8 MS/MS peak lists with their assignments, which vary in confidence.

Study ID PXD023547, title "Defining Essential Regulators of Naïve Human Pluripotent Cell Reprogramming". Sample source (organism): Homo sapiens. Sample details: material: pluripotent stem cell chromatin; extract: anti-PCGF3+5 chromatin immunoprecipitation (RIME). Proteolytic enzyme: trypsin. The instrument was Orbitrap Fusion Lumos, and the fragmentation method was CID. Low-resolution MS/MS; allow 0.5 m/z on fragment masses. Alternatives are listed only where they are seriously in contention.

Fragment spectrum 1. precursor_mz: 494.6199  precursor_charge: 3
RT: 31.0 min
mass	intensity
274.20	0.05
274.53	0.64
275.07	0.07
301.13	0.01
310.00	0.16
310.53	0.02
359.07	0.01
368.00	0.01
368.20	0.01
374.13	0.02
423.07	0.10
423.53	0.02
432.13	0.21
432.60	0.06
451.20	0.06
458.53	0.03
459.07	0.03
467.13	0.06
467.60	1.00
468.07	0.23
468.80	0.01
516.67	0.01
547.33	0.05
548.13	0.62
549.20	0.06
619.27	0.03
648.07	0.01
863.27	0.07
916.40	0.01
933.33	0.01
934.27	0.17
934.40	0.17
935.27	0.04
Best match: (tmtpro)-LN(deam)DSQAPK(tmtpro)
Match confidence: 90%
Matched peaks:
y2++	274.53
y3++	310.00
b5-H2O++	423.07
b5++	432.13
y1	451.20
b6-H2O++	458.53
b6++	467.60
y2	548.13
y2 M+1	549.20
y3	619.27
b5	863.27
b6	934.27

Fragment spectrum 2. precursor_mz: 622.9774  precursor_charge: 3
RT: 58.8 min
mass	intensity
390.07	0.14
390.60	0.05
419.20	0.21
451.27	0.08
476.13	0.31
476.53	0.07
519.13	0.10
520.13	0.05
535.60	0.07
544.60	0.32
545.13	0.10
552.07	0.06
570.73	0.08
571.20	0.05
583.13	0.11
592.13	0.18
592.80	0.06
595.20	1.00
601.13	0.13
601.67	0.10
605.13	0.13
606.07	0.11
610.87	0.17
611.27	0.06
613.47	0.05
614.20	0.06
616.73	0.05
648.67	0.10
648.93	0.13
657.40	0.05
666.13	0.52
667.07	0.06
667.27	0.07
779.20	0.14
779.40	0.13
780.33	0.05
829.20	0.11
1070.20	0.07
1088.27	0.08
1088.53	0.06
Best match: unassigned

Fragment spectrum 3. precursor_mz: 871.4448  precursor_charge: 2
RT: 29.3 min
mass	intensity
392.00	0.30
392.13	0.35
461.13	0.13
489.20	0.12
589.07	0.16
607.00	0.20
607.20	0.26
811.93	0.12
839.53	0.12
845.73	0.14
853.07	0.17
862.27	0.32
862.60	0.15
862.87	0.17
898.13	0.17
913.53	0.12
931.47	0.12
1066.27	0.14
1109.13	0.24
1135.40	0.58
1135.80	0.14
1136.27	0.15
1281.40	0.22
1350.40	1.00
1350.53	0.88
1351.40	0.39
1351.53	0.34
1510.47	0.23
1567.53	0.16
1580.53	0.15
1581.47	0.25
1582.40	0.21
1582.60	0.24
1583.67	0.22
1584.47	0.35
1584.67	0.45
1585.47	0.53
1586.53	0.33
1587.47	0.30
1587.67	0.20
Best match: (tmtpro)-SSQS(-h2o)SSQQFSGIGR
Match confidence: 25%
Also possible: (tmtpro)-SSQSS(-h2o)SQQFSGIGR (prob. 5%); (tmtpro)-SSQSSS(-h2o)QQFSGIGR (prob. 5%)
Matched peaks, assuming the first:
b1	392.13
b2-H2O	461.13
y5	489.20
b3-H2O	589.07
b3	607.20
precursor-H2O++	862.27
y10	1066.27
y11	1135.40
y13	1350.40
b12	1510.47
b13	1567.53

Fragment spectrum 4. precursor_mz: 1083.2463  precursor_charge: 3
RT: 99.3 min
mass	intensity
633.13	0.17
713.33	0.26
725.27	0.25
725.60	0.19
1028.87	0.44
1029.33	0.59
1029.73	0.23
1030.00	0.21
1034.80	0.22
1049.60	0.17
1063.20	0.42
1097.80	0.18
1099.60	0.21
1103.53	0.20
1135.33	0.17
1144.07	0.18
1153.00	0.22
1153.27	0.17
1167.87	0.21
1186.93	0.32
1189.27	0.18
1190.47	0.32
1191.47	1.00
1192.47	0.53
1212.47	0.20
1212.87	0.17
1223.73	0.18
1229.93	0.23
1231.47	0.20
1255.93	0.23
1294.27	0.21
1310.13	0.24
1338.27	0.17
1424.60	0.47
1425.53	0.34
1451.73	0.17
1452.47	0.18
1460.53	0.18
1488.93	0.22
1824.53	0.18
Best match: (tmtpro)-VSDK(glut)VMIPQDEYPEINFVGLLIGPR
Match confidence: 35%
Matched peaks:
y13++	713.33
y7	725.27
y18++	1029.33
b7	1191.47
b7 M+1	1192.47
b17++	1212.47
b20-H2O++	1338.27
y13	1424.60
y13 M+1	1425.53
b22-NH3++ or b22-H2O++	1451.73
b22++	1460.53
b23++	1488.93

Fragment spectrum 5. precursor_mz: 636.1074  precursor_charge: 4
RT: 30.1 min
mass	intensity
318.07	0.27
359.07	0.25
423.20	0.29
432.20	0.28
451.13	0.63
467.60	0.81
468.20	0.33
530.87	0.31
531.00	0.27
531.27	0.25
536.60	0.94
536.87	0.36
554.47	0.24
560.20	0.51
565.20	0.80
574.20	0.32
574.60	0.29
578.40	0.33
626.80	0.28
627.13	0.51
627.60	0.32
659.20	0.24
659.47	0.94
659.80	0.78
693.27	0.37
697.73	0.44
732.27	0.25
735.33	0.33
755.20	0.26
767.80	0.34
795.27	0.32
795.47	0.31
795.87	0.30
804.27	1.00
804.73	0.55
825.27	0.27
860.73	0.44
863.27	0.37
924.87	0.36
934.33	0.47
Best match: (tmtpro)-LN(deam)DSQAPK(tmtpro)ADAQQNK(tmtpro)
Match confidence: 85%
Also possible: (tmtpro)-LNDSQ(deam)APK(tmtpro)ADAQQNK(tmtpro) (prob. 10%)
Matched peaks, assuming the first:
b5++	432.20
y1	451.13
y9+++	536.60
y10+++	560.20
y2	565.20
y3	693.27
b8++	732.27
b4	735.33
b9++	767.80
y9-NH3++ or y9-H2O++	795.87
y9++	804.27
b10++	825.27
b11++	860.73
b5	863.27
b12++	924.87
b6	934.33

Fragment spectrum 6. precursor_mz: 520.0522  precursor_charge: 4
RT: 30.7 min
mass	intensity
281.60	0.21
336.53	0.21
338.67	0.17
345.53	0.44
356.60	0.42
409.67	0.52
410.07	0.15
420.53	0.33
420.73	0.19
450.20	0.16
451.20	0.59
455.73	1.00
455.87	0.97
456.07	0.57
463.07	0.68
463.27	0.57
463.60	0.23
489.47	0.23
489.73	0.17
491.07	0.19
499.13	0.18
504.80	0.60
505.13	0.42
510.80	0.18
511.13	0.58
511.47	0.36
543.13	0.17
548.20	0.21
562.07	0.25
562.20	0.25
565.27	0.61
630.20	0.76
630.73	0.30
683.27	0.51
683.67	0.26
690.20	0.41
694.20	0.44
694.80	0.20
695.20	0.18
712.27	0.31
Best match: (tmtpro)-ADAQQN(deam)K(tmtpro)FNK(tmtpro)
Match confidence: 75%
Also possible: (tmtpro)-ADAQQ(deam)NK(tmtpro)FNK(tmtpro) (prob. 20%)
Matched peaks, assuming the first:
b5++	409.67
y5+++	420.73
y1	451.20
y6+++ or a2	463.27
b2	491.07
y2-NH3	548.20
b3	562.20
y2	565.27
y5++	630.20
b7++	683.27
b4	690.20
y6++	694.80
y3	712.27

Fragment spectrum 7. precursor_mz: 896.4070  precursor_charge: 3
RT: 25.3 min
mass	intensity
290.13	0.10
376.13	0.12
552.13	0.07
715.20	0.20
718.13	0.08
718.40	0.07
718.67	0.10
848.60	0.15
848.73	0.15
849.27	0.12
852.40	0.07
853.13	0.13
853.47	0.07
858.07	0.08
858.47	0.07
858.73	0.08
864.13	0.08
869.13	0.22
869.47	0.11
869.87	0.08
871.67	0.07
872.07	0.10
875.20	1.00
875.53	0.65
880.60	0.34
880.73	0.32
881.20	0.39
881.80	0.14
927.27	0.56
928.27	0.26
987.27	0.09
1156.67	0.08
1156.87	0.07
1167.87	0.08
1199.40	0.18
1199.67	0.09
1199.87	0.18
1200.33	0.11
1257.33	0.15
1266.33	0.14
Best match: (tmtpro)-APK(glut)PDGPGGGPGGSHM(ox)GGNYGDDR
Match confidence: 25%
Also possible: (tmtpro)-APK(glut)PDGPGGGP(ox)GGSHMGGNYGDDR (prob. 10%)
Matched peaks, assuming the first:
y2	290.13
b1	376.13
b3	715.20
y14++	718.67
y18++	852.40
y8	853.13
y19-H2O++	871.67
y19++	881.20
b5	927.27
b5 M+1	928.27
y21++	987.27
y23++	1156.67
b22++	1199.87
b23++	1257.33

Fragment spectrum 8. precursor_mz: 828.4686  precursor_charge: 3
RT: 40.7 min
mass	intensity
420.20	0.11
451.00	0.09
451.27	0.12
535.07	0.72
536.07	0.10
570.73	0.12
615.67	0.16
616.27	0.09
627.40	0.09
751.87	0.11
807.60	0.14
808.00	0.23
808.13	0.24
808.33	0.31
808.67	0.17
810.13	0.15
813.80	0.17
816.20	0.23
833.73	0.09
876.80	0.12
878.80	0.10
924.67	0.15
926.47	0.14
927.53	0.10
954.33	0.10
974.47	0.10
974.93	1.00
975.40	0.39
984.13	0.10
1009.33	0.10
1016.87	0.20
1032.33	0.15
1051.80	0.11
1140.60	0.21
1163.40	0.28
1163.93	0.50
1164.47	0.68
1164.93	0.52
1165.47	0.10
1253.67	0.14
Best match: (tmtpro)-DDPS(-h2o)QSTNVLGEAK(tmtpro)K(tmtpro)
Match confidence: 35%
Also possible: (tmtpro)-DDPSQS(-h2o)TNVLGEAK(tmtpro)K(tmtpro) (prob. 35%); (tmtpro)-DDPSQST(-h2o)NVLGEAK(tmtpro)K(tmtpro) (prob. 20%)
Matched peaks, assuming the first:
b1	420.20
y1	451.27
b2	535.07
b2 M+1	536.07
y5++	570.73
b9++	615.67
y6++	627.40
y12++	926.47
y3	954.33
y13++	974.93
b14++	1016.87
y14++	1032.33
y5	1140.60
y6	1253.67